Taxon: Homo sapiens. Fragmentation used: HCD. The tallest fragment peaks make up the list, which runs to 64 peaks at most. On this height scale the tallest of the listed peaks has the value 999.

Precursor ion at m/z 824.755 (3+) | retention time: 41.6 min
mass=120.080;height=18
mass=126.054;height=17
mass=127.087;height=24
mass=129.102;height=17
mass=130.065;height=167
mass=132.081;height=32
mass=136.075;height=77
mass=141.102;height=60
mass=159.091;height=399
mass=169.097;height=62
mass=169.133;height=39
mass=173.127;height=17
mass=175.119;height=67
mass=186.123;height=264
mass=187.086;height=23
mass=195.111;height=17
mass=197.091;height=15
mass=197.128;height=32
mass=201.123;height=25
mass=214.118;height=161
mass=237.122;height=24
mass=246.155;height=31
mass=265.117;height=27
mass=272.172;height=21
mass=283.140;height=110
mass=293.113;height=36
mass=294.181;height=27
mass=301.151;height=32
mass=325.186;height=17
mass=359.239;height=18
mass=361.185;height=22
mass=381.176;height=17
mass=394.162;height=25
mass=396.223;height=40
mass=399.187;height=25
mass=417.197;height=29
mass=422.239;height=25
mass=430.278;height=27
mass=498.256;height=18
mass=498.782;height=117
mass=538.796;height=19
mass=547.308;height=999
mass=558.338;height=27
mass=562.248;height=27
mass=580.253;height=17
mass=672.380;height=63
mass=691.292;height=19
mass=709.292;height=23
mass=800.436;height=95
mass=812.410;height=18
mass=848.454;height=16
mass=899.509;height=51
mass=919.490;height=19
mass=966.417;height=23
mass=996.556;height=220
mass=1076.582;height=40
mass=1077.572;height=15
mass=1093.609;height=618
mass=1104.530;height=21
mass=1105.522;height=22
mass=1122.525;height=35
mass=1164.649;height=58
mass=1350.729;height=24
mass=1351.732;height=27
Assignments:
175.12: y_1 +R
246.16: y_2 +A
359.24: y_3 +L
430.28: y_4 +A
558.34: y_5 +Q
672.38: y_6 +N
800.44: y_7 +Q
899.51: y_8 +V
996.56: y_9 +P
498.78: y_9^2
1093.61: y_10 +P
547.31: y_10^2
1164.65: y_11 +A
1350.73: y_12 +W
214.12: b_2 +NV
301.15: b_3 +S
1122.53: b_10
1076.58: y_10-NH3
538.80: y_10-NH3^2
197.09: b_2-NH3
283.14: b_3-H2O
396.22: b_4-H2O
812.41: b_8-H2O
1104.53: b_10-H2O
186.12: a_2
141.10: internal-AP-CO
169.10: internal-AP
169.13: internal-PV-CO
173.13: internal-SI-CO
195.11: internal-PP
197.13: internal-PV
201.12: internal-SI
237.12: internal-TY-CO
265.12: internal-TY
293.11: internal-YE
294.18: internal-PPV
325.19: internal-PVQ
394.16: internal-TYE
417.20: internal-SIN(deam)T
422.24: internal-PPVQ
136.08: immonium Y
159.09: immonium W
1351.73: y_12 13C
First choice: NVSIN(deam)TVTYEWAPPVQNQALAR
ID confidence: 99%
Formula: C110H170N30O35
Intensity explained: 88%
Protein match: Testin (TES, Q9UGI8)
Position in protein: 103-124
Organism: Homo sapiens
Residues the ladder does not order: N1-V2, I4-E10